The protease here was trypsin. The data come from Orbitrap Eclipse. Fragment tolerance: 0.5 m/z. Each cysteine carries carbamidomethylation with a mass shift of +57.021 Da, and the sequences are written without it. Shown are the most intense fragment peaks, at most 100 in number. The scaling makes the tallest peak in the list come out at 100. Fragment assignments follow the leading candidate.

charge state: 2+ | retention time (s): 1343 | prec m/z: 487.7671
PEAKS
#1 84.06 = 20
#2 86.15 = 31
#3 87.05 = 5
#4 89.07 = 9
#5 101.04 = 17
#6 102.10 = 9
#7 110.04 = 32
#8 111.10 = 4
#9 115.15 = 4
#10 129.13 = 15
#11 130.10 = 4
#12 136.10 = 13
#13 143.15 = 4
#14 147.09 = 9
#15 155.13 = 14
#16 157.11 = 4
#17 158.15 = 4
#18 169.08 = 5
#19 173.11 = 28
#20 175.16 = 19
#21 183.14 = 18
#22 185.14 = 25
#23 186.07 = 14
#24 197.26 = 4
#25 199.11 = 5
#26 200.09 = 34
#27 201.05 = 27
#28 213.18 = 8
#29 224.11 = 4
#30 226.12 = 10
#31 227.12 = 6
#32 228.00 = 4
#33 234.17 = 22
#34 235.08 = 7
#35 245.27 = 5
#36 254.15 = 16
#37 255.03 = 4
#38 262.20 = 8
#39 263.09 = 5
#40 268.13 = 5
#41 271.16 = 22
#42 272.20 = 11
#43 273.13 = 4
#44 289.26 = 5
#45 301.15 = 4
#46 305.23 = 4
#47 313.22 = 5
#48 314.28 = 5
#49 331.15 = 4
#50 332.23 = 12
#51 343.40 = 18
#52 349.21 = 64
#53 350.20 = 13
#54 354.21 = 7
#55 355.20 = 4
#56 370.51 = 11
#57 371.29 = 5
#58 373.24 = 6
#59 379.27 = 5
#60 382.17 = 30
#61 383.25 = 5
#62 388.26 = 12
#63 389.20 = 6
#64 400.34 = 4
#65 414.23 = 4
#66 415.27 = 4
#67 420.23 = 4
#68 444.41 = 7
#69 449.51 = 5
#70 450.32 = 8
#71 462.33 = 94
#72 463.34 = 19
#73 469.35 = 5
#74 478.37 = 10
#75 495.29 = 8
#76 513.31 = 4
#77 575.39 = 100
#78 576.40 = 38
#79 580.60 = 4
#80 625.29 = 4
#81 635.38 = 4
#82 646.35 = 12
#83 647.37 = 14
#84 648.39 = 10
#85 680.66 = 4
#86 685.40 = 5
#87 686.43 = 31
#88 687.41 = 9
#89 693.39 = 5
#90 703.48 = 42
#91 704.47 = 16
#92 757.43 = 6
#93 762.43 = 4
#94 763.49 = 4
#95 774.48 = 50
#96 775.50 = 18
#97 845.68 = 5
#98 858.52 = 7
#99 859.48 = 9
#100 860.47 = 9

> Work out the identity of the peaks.
175.16 (y1); 262.20 (y2); 349.21 (y3); 462.33 (y4); 575.39 (y5); 703.48 (y6); 774.48 (y7); 272.20 (b3); 400.34 (b4); 513.31 (b5); 157.11 (y1-H2O); 158.15 (y1-NH3); 332.23 (y3-NH3); 686.43 (y6-NH3); 757.43 (y7-NH3); 183.14 (b2-H2O); 254.15 (b3-H2O); 382.17 (b4-H2O); 495.29 (b5-H2O); 173.11 (a2); 86.15 (imm. L/I); 350.20 (y3 isotope); 463.34 (y4 isotope); 576.40 (y5 isotope); 687.41 (y6-NH3 isotope); 704.47 (y6 isotope); 775.50 (y7 isotope)

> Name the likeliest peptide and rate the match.
EAAQLLSSR, 0.99

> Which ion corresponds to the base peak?
The signal at m/z 575.39 is annotated y5: the last 5 residues (LLSSR), charge 1+.

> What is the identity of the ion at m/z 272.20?
m/z 272.20, ion b3, the first 3 residues (EAA), charge 1+.